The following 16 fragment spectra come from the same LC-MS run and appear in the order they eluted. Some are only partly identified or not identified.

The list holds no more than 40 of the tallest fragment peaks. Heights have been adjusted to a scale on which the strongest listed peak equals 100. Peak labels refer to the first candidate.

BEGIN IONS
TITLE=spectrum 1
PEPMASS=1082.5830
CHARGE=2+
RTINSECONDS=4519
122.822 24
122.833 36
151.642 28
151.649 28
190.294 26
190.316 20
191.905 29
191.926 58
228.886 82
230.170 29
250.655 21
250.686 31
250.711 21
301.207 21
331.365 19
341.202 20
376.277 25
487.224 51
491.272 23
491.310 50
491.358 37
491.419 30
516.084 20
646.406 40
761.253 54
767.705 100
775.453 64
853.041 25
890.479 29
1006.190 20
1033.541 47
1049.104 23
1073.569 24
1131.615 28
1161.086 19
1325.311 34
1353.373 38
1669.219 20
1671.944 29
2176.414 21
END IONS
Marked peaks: 376.277: y1 | 646.406: y4 | 775.453: y5 | 890.479: y6 | 1131.615: y8 | 301.207: b1 | 1033.541: b8 | 1073.569: prec-H2O++ | 230.170: tag ion
Interpretation: (tmt)-ATSNTTIDQLN(deam)EAAQK(tmt), medium

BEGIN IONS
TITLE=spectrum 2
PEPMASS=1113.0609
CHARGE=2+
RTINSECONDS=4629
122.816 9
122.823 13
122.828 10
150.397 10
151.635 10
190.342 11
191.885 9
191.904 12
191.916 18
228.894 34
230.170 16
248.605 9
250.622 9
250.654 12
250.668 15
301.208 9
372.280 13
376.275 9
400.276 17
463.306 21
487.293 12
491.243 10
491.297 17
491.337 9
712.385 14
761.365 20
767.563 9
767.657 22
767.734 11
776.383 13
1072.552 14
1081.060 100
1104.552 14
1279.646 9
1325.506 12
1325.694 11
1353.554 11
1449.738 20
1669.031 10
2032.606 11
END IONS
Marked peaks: 376.275: y1 | 463.306: y2 | 1279.646: y10 | 1449.738: y12 | 301.208: b1 | 400.276: b2 | 776.383: b5 | 712.385: b5-CH4SO | 372.280: a2 | 1081.060: prec-CH4SO++ | 1104.552: prec-NH3++ | 230.170: tag ion
Interpretation: (tmt)-AVM(ox)NN(deam)GINATAENTDSK(tmt), medium

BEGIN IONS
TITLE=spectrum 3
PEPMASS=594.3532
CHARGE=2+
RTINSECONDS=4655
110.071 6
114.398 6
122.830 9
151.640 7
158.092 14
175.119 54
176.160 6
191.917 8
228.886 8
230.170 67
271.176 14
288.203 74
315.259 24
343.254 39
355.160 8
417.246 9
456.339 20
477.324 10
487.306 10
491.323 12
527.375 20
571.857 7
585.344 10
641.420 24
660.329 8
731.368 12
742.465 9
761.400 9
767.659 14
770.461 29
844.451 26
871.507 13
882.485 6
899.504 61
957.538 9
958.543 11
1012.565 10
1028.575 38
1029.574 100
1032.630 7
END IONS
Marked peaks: 175.119: y1 | 288.203: y2 | 417.246: y3 | 660.329: y5 | 731.368: y6 | 844.451: y7 | 343.254: b1 | 456.339: b2 | 527.375: b3 | 641.420: b4 | 770.461: b5 | 899.504: b6 | 158.092: y1-NH3 | 271.176: y2-NH3 | 882.485: b6-NH3 | 315.259: a1 | 742.465: a5 | 871.507: a6 | 585.344: prec-NH3++ | 230.170: tag ion
Interpretation: (tmt)-ILANEEIR isolated at M+1, high

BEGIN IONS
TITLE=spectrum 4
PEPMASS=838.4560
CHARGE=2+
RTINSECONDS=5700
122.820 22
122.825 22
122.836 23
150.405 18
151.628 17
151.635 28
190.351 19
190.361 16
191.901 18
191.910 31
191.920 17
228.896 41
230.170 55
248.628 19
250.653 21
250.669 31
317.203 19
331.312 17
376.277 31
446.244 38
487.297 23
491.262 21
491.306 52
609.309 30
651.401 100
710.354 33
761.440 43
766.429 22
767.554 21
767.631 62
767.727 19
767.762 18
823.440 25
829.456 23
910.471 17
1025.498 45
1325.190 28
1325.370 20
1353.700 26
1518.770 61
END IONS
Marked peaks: 376.277: y1 | 651.401: y4 | 766.429: y5 | 317.203: b1 | 446.244: b2 | 609.309: b3 | 710.354: b4 | 823.440: b5 | 910.471: b6 | 1025.498: b7 | 230.170: tag ion
Interpretation: (tmt)-SEYTLSN(deam)GAFK(tmt), fairly high

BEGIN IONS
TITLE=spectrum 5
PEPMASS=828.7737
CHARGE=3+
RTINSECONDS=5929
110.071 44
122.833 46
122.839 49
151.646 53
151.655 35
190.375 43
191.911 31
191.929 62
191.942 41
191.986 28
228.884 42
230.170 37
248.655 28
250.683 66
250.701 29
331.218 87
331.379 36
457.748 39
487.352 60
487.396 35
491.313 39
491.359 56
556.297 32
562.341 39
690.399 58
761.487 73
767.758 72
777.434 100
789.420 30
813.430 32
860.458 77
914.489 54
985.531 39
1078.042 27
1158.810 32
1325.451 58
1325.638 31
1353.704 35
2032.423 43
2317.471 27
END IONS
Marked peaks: 562.341: y3 | 690.399: y4 | 777.434: y5 | 914.489: y6 | 457.748: y6++ | 985.531: y7 | 331.218: b1 | 789.420: b5 | 860.458: b6 | 110.071: imm H | 230.170: tag ion
Interpretation: (tmt)-TPVMMAPTAAQ(deam)GLAHSQGEK(tmt), low; else (tmt)-TPVMMAPTAAQGLAHSQGEK(tmt) isolated at M+1, low

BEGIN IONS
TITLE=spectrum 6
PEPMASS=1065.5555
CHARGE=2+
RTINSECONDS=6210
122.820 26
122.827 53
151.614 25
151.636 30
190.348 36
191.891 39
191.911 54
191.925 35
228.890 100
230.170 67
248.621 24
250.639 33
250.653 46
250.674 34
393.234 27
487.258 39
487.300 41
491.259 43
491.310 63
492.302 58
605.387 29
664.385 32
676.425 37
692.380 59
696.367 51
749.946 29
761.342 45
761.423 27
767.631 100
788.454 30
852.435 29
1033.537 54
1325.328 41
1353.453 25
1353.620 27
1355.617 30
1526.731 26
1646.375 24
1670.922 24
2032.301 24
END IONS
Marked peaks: 696.367: y6 | 1355.617: y12 | 393.234: b1 | 492.302: b2 | 605.387: b3 | 676.425: b4 | 230.170: tag ion
Interpretation: (tmt)-YVLAVNQNTSN(deam)GTLYSR, medium

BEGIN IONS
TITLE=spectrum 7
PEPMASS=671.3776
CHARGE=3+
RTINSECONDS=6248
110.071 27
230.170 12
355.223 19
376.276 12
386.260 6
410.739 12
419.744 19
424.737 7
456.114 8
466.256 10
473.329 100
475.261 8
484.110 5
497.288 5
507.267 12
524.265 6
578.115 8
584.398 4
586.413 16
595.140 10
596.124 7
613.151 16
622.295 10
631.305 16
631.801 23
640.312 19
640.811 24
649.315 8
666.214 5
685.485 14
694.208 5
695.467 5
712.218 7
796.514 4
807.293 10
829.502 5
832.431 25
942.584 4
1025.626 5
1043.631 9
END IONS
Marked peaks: 507.267: y4 | 622.295: y5 | 832.431: y7 | 584.398: b4 | 829.502: b7 | 942.584: b8 | 1043.631: b9 | 1025.626: b9-H2O | 110.071: imm H | 230.170: tag ion
Interpretation: (tmt)-VALATGSLTHPIN(deam)GQFR, fairly high

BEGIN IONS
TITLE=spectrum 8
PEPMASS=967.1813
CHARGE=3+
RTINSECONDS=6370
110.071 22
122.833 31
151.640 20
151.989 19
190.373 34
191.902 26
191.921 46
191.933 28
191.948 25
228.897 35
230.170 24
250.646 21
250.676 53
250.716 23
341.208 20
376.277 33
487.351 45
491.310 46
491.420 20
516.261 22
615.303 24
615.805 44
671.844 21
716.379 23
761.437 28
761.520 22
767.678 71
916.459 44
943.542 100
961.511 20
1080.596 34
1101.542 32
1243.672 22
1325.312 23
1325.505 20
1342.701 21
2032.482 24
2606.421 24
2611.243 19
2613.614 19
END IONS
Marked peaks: 376.277: y1 | 943.542: y6 | 1080.596: y7 | 1243.672: y8 | 516.261: b3 | 716.379: b5 | 916.459: b7 | 1101.542: b9 | 110.071: imm H | 230.170: tag ion
Interpretation: (tmt)-NGDTVAEGQQLLTVYHPDVQQK(tmt) isolated at M+1, fairly high

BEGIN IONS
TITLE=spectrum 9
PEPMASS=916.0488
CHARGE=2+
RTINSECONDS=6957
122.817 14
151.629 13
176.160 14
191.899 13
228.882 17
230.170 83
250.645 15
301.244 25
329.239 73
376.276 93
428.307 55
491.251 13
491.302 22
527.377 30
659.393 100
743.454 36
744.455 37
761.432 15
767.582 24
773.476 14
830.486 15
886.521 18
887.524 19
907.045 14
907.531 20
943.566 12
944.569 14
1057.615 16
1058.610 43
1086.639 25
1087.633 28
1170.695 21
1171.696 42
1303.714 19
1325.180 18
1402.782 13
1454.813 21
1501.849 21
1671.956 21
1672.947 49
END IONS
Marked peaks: 376.276: y1 | 491.302: y2 | 659.393: y4 | 886.521: y6 | 1086.639: y8 | 329.239: b1 | 428.307: b2 | 527.377: b3 | 743.454: b5 | 830.486: b6 | 943.566: b7 | 1057.615: b8 | 1170.695: b9 | 301.244: a1 | 230.170: tag ion | 744.455: b5 isotope | 887.524: y6 isotope | 944.569: b7 isotope | 1058.610: b8 isotope | 1087.633: y8 isotope | 1171.696: b9 isotope
Interpretation: (tmt)-VVVTDSINLPADK(tmt) isolated at M+2, high

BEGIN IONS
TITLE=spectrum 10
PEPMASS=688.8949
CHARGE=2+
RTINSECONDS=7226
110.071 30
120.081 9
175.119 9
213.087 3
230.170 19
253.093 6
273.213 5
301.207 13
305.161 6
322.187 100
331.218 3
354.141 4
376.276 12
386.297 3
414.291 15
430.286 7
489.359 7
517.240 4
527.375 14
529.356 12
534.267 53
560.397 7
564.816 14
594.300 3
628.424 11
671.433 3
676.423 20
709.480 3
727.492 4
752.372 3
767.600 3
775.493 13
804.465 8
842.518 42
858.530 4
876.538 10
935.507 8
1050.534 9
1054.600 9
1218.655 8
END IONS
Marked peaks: 175.119: y1 | 322.187: y2 | 534.267: y4 | 301.207: b1 | 414.291: b2 | 527.375: b3 | 628.424: b4 | 727.492: b5 | 842.518: b6 | 1054.600: b8 | 305.161: y2-NH3 | 517.240: y4-NH3 | 709.480: b5-H2O | 273.213: a1 | 386.297: a2 | 213.087: int(DP) | 120.081: imm F | 230.170: tag ion
Interpretation: (tmt)-ALLTVDPDFR isolated at M+1, high

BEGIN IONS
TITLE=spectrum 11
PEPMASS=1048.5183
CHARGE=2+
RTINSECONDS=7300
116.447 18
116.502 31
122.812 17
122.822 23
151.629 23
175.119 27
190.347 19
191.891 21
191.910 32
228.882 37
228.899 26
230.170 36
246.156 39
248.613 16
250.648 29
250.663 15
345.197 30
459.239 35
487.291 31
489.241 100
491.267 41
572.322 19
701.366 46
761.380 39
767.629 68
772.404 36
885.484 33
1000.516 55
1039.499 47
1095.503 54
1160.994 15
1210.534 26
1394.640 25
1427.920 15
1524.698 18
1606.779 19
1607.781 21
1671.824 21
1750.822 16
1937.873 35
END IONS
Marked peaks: 175.119: y1 | 246.156: y2 | 489.241: y5 | 1095.503: y10 | 1210.534: y11 | 1750.822: y16 | 345.197: b1 | 459.239: b2 | 572.322: b3 | 701.366: b4 | 772.404: b5 | 885.484: b6 | 1000.516: b7 | 1606.779: b12 | 1039.499: prec-NH3++ | 230.170: tag ion | 1607.781: b12 isotope
Interpretation: (tmt)-DNLEAIDTYLNDGGEAR isolated at M+1, high

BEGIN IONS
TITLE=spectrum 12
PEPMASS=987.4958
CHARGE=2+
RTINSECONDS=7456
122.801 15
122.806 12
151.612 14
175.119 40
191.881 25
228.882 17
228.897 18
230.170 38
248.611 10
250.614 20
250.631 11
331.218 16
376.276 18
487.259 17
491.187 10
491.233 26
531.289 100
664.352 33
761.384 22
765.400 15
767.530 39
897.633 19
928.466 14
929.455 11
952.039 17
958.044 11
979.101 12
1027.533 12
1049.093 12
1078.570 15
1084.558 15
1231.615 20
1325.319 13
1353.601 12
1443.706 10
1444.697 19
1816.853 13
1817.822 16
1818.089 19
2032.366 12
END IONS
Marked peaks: 175.119: y1 | 531.289: y5 | 331.218: b1 | 664.352: b4 | 765.400: b5 | 928.466: b6 | 1027.533: b7 | 1084.558: b8 | 1231.615: b9 | 1443.706: b11 | 929.455: y9-H2O | 230.170: tag ion
Interpretation: (tmt)-TFADTYVGFPN(deam)AAVDR, fairly high

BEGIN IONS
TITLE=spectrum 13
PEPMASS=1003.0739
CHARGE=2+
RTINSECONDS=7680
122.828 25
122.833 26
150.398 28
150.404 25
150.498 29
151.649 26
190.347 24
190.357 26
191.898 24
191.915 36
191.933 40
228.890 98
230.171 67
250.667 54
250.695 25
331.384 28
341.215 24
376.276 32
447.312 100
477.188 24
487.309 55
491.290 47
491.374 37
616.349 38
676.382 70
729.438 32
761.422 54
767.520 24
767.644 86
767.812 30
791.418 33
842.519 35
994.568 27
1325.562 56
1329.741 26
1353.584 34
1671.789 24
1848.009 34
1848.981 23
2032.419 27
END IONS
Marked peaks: 376.276: y1 | 447.312: y2 | 676.382: y4 | 791.418: y5 | 487.309: b3 | 616.349: b4 | 729.438: b5 | 842.519: b6 | 1329.741: b11 | 230.171: tag ion
Interpretation: (tmt)-LGSELLTSAIN(deam)NDAK(tmt), fairly high; else (tmt)-LGSELLTSAINNDAK(tmt) isolated at M+1, very low

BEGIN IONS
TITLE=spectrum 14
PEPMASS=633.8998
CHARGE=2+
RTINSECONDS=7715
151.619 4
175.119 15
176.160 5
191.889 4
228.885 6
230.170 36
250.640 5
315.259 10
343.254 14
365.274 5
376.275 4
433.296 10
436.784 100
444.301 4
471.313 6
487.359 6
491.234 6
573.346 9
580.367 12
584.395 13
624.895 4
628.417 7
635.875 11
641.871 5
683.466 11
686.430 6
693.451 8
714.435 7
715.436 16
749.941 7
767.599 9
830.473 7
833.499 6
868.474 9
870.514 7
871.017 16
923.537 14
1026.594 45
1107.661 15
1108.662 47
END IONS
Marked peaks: 376.275: y1 | 433.296: y2 | 580.367: y3 | 693.451: y4 | 923.537: y6 | 343.254: b1 | 444.301: b2 | 573.346: b3 | 686.430: b4 | 833.499: b5 | 315.259: a1 | 230.170: tag ion
Interpretation: (tmt)-LTELFGK(tmt) isolated at M+1, high

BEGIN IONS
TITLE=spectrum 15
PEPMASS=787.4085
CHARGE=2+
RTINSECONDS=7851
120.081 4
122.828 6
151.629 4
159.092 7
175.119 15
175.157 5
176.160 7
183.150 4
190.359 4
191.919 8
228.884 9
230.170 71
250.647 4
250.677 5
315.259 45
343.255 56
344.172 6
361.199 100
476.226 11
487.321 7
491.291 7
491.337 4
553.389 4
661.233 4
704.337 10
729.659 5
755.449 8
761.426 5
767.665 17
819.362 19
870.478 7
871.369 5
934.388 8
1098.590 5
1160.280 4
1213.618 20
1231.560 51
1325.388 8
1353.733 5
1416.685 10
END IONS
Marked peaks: 175.119: y1 | 361.199: y2 | 476.226: y3 | 704.337: y5 | 819.362: y6 | 934.388: y7 | 1231.560: y10 | 343.255: b1 | 553.389: b3 | 755.449: b5 | 870.478: b6 | 1098.590: b8 | 1213.618: b9 | 344.172: y2-NH3 | 315.259: a1 | 159.092: imm W | 230.170: tag ion
Interpretation: (tmt)-IPLSN(deam)DLDDWR, high

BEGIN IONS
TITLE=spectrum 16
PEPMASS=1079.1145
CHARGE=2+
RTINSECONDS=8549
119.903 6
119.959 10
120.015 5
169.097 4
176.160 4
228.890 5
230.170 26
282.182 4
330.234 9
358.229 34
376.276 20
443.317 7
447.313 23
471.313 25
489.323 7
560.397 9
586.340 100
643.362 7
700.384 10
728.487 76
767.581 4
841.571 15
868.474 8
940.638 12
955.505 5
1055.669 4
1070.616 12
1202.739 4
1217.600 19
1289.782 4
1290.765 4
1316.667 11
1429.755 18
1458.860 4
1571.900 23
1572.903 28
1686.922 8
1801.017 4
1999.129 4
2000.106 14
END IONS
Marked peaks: 376.276: y1 | 447.313: y2 | 560.397: y3 | 728.487: y5 | 841.571: y6 | 940.638: y7 | 1055.669: y8 | 1202.739: y9 | 1571.900: y14 | 1686.922: y15 | 358.229: b1 | 471.313: b2 | 586.340: b3 | 643.362: b4 | 700.384: b5 | 868.474: b7 | 955.505: b8 | 1217.600: b10 | 1316.667: b11 | 1429.755: b12 | 330.234: a1 | 443.317: a2 | 1070.616: prec-NH3++ | 169.097: int(PA) | 282.182: int(LPA) | 230.170: tag ion | 1572.903: y14 isotope
Interpretation: (tmt)-QLN(deam)GGPASFDVLPAIAK(tmt), high

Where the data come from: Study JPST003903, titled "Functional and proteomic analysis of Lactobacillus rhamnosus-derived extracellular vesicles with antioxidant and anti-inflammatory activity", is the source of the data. The sample was prepared from Lacticaseibacillus rhamnosus. Sample conditions: strain: BS-Pro-8 (KCTC 15876BP); material: bacterial vesicles (extracellular vesicles and cell-derived vesicles, pooled); method: TMT 6-plex, nano-LC C18, Orbitrap Exploris 480; tmt channels: extracellular vesicles and cell-derived vesicles. For digestion, trypsin was used. For these spectra the fragmentation method was HCD.